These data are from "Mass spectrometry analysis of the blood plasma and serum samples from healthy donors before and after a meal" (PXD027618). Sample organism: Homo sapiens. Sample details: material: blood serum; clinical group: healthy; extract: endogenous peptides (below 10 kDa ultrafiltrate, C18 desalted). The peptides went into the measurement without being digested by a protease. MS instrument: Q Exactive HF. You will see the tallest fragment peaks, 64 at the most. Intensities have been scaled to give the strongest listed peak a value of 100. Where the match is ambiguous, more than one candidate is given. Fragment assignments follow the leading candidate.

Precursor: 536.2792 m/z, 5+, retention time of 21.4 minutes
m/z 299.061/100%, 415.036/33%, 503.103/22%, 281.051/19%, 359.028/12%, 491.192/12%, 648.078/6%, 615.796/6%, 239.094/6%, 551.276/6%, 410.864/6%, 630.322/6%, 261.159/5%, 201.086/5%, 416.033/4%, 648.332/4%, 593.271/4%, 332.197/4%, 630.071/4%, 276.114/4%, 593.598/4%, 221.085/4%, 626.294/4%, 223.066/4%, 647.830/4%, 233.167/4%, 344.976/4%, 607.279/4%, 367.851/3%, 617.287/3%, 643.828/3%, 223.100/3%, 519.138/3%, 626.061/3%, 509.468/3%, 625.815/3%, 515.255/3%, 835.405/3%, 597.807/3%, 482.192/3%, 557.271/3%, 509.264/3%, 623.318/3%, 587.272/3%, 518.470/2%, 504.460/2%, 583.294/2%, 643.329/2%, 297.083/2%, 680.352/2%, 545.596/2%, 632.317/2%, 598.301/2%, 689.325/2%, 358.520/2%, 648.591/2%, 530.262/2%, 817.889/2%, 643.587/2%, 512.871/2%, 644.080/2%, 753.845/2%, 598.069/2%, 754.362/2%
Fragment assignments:
b9 3+ 367.851
b10 3+ 410.864
b13 3+ 545.596
b9 2+ 551.276
b14 3+ 583.294
y15 3+ 598.301
b10-NH3 2+ 607.279
b10 2+ 615.796
b11 2+ 689.325
b12 2+ 753.845
b13 2+ 817.889
Peptide call: RRRGETESEEFEKLKQKQQEAA
ID confidence: 90%
Formula: C111H185N37O40
Monoisotopic mass: 2676.3580 Da
Error: +0.6 ppm
Matched intensity: 10%
Bonds covered: 7 of 21
Neutral mass: 2676.360 Da